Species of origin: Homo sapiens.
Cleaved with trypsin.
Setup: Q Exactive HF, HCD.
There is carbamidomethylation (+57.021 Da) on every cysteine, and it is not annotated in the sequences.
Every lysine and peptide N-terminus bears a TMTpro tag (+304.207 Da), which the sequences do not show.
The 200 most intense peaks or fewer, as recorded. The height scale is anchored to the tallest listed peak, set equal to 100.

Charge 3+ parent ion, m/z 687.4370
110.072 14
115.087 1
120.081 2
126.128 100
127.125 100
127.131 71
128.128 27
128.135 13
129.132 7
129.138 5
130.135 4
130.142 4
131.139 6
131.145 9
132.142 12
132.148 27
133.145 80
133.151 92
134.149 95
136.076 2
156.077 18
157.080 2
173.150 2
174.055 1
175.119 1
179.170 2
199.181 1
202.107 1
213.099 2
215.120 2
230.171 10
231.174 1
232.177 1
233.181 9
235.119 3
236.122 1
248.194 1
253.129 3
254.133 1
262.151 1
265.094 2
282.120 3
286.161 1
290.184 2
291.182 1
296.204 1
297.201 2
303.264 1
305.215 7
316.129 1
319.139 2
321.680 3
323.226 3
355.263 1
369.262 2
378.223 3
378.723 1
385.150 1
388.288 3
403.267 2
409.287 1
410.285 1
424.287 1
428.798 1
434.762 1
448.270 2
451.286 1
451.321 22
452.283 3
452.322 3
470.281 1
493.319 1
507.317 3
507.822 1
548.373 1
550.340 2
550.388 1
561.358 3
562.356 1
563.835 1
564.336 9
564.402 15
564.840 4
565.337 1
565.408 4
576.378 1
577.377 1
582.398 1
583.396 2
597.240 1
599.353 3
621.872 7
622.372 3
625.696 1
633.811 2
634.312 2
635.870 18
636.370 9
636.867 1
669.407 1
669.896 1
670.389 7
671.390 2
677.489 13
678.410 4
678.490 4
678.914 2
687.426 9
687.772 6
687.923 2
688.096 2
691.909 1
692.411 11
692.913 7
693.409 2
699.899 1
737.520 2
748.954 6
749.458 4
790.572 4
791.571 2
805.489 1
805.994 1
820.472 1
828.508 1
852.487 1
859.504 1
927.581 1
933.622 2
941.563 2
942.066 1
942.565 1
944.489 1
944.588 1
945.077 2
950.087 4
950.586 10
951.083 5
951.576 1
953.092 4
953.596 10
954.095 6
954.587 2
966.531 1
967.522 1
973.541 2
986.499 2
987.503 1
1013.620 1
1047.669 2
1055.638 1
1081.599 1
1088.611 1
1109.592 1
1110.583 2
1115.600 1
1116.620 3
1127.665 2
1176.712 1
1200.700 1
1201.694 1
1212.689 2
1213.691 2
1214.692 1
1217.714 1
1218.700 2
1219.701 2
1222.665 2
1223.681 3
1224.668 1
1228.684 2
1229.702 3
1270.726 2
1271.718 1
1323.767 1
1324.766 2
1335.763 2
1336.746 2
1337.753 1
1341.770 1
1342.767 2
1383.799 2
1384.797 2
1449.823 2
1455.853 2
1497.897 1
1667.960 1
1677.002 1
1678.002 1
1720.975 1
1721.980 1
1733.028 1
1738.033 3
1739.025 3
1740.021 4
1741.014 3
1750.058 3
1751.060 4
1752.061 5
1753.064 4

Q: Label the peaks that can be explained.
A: {"120.081": "imm F", "126.128": "reporter ion", "127.125": "reporter ion", "127.131": "reporter ion", "128.128": "reporter ion", "128.135": "reporter ion", "129.132": "reporter ion", "129.138": "reporter ion", "130.135": "reporter ion", "130.142": "reporter ion", "131.139": "reporter ion", "131.145": "reporter ion", "132.142": "reporter ion", "132.148": "reporter ion", "133.145": "reporter ion", "133.151": "reporter ion", "134.149": "reporter ion", "305.215": "whole tag", "369.262": "b1²⁺", "451.321": "y1", "452.322": "y1+i", "507.317": "b3²⁺", "507.822": "b3²⁺+i", "564.336": "b4²⁺", "564.402": "y2", "564.840": "b4²⁺+i", "565.337": "b4²⁺+2i", "565.408": "y2+i", "635.870": "b5²⁺", "636.370": "b5²⁺+i", "636.867": "b5²⁺+2i", "677.489": "y3", "678.490": "y3+i", "692.411": "b6²⁺", "692.913": "b6²⁺+i", "693.409": "b6²⁺+2i", "737.520": "b1", "748.954": "b7²⁺", "749.458": "b7²⁺+i", "790.572": "y4", "791.571": "y4+i", "805.489": "b8²⁺", "805.994": "b8²⁺+i", "933.622": "y5", "1013.620": "b3", "1047.669": "y6", "1127.665": "b4", "1176.712": "y7", "1270.726": "b5", "1271.718": "b5+i", "1323.767": "y8", "1324.766": "y8+i", "1383.799": "b6", "1384.797": "b6+i"}

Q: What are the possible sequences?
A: KFENE(me)IILK, probability 90%